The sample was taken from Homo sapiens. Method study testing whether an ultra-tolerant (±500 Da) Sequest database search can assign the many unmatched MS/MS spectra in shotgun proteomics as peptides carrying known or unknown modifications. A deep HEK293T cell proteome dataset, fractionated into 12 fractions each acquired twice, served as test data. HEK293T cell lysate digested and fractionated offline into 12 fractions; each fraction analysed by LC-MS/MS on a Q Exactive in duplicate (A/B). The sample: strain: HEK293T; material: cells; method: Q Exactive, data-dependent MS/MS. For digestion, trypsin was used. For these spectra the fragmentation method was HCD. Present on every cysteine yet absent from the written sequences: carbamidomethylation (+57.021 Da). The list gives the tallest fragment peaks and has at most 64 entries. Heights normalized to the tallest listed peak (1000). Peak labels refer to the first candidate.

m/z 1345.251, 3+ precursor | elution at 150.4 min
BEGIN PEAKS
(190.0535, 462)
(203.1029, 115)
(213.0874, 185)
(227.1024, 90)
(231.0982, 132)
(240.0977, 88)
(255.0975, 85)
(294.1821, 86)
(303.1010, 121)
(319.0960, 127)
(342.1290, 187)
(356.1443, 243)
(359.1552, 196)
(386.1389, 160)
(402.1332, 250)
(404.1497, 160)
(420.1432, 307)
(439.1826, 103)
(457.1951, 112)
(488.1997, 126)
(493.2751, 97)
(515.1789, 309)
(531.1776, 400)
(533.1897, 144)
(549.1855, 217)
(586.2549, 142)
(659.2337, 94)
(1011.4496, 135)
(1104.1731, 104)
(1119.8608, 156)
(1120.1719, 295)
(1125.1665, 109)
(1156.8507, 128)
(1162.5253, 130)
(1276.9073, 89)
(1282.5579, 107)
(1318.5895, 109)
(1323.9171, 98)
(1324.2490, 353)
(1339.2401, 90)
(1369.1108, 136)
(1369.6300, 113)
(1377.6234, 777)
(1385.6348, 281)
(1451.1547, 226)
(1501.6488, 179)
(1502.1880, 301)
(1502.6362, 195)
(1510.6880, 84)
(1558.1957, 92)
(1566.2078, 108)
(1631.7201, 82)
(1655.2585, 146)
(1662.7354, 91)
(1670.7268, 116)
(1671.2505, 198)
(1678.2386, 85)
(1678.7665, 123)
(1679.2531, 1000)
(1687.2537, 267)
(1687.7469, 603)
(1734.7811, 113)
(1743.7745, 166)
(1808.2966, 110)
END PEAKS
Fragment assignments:
mz,ion
294.1821,y2 +FK
493.2751,y4 +QA
1011.4496,y8
1377.6234,y24(2+)
1451.1547,y25(2+) +F
1566.2078,y27(2+) +ET
1679.2531,y29(2+) +PE
190.0535,b1 +[Acetyl]-M[Oxidation]
319.0960,b2 +E
420.1432,b3 +T
549.1855,b4 +E
1369.1108,y24-17(2+)
1670.7268,y29-17(2+)
1734.7811,y30-17(2+)
255.0975,b2-64
356.1443,b3-64
402.1332,b3-18
531.1776,b4-18
659.2337,b5-18
1323.9171,parent-64(3+)
1339.2401,parent-18(3+)
203.1029,int ET-28
213.0874,int ET-18
227.1024,int PE
231.0982,int ET
359.1552,int TEQ
457.1951,int PEET
488.1997,int ETEQ
1324.2490,parent-64(3+) M+1
Sequences that fit:
- [Acetyl]-M[Oxidation]ETEQPEETFPNTETNGEFGKRPAEDMEEEQAFK: highly likely, 90%
Chemical formula: C170H253N43O67S2
Matched intensity: 53%
Bonds covered: 11 of 33
Measured neutral mass: 4032.731 Da